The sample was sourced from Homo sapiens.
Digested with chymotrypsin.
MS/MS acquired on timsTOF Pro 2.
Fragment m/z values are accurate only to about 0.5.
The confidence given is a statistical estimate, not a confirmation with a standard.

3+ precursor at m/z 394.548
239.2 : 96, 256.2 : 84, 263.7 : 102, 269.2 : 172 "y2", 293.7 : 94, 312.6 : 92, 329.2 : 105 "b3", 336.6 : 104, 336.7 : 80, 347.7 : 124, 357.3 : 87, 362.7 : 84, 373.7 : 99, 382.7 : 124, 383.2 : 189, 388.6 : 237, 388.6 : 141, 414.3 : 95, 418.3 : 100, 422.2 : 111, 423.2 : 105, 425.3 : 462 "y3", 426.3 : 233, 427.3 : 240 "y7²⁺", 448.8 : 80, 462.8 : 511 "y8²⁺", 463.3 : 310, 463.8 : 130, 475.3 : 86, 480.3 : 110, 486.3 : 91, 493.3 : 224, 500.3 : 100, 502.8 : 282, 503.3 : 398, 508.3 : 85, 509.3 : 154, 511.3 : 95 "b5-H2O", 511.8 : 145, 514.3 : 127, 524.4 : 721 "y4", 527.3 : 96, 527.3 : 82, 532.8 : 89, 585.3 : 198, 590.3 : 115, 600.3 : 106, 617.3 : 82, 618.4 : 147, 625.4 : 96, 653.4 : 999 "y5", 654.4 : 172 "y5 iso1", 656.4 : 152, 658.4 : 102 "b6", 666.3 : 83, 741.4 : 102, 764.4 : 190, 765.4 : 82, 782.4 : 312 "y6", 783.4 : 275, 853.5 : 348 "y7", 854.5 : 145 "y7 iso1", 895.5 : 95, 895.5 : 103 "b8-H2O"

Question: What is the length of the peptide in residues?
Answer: 10 residues.

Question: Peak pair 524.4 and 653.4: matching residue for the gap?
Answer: The gap equals 129.0 and corresponds to glutamate (E), which has a residue mass of 129.0.

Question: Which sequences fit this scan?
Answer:
  EKAAEEVRHL, 99%

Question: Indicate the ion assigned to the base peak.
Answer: The identity of the m/z 653.4 peak is y5: the last 5 residues (EVRHL), charge 1+.

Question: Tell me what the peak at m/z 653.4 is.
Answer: The signal at m/z 653.4 corresponds to y5, namely the last 5 residues (EVRHL), charge 1+.

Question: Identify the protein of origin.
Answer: Acyl-CoA-binding protein (DBI, P07108), residues 7 to 16.

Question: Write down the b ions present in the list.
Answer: b3 and b6.